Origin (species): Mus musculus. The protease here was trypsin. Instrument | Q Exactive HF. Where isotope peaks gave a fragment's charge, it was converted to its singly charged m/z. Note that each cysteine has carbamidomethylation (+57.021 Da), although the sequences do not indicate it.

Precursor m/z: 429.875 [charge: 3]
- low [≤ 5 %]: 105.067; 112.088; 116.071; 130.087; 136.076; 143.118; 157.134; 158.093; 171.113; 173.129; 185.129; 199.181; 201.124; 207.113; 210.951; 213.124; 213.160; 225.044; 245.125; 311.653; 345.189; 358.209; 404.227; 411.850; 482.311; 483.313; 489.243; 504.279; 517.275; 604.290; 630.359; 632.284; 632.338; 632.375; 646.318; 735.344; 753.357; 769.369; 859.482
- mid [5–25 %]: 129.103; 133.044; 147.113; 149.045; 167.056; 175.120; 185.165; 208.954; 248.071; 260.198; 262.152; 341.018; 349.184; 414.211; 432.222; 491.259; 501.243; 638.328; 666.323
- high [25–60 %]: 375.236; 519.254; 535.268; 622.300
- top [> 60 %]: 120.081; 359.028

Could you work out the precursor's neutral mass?
(m/z − 1.00728) × 3 = 1286.603 Da.

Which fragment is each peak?
- y1 +R, 175.120
- y2 +S, 262.152
- y3 +L, 375.236
- y4 +C, 535.268
- y5 +S, 622.300
- y5²⁺, 311.653
- y6 +F, 769.369
- b3 +RST, 345.189
- b4 +S, 432.222
- b5 +S, 519.254
- b6 +F, 666.323
- b7 +S, 753.357
- y1-NH3, 158.093
- y2-NH3, 245.125
- y3-NH3, 358.209
- y5-H2O, 604.290
- b4-H2O, 414.211
- b5-H2O, 501.243
- b7-H2O, 735.344
- a4, 404.227
- a5, 491.259
- a6, 638.328
- internal LS-CO, 173.129
- internal LS, 201.124
- internal SC, 248.071
- Imm-R-NH3, 112.088
- Imm-F, 120.081
- Imm-C(cam), 133.044

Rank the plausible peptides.
RSTSSFSCLSR
Match confidence: 0.99

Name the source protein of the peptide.
Keratin, type II cytoskeletal 2 epidermal (KRT2, P35908, Homo sapiens), residues 35 to 45.

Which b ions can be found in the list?
b3, b4, b5, b6 and b7.

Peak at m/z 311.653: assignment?
That peak, m/z 311.653, is y5²⁺: the last 5 residues (SCLSR), charge 2+.

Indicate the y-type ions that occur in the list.
y1, y2, y3, y4, y5 and y6.